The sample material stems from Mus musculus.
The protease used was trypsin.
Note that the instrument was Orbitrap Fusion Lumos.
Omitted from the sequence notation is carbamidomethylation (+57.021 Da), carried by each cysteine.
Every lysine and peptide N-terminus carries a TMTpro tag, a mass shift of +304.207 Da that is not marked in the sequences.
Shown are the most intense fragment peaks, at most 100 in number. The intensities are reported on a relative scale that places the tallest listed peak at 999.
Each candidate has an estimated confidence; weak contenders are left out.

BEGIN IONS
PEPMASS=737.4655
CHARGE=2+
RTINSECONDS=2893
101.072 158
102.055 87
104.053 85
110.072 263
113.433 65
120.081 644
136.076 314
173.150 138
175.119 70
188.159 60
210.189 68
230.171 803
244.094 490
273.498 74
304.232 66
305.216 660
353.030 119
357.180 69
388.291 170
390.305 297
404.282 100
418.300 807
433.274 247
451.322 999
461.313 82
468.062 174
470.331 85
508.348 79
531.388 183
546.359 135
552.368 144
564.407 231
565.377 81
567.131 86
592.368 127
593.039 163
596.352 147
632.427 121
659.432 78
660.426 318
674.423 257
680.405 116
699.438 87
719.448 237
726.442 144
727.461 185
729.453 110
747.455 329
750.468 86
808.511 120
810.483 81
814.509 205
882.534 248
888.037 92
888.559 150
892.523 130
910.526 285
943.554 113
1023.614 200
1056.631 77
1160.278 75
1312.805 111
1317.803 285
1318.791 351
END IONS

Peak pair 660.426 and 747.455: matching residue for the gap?
With a residue mass of 87.032, serine (S) matches the gap of 87.029.

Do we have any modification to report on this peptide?
No, there is none to report.

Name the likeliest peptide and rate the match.
LLESYLK
How sure: almost certain, 99%
Other candidates: none close

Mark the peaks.
* 451.32 = y1
* 418.30 = b1
* 305.22 = tag ion
* 747.46 = b4
* 660.43 = b3
* 136.08 = imm(Y)
* 390.31 = a1
* 910.53 = b5
* 882.53 = a5
* 564.41 = y2
* 814.51 = y4
* 1023.61 = b6
* 727.46 = y3
* 531.39 = b2
* 892.52 = b5-18
* 632.43 = a3
* 943.55 = y5
* 729.45 = b4-18
* 102.06 = imm(E)
* 1056.63 = y6

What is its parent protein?
Cilia- and flagella-associated protein 36 (Cfap36, Q8C6E0), residues 64 to 70.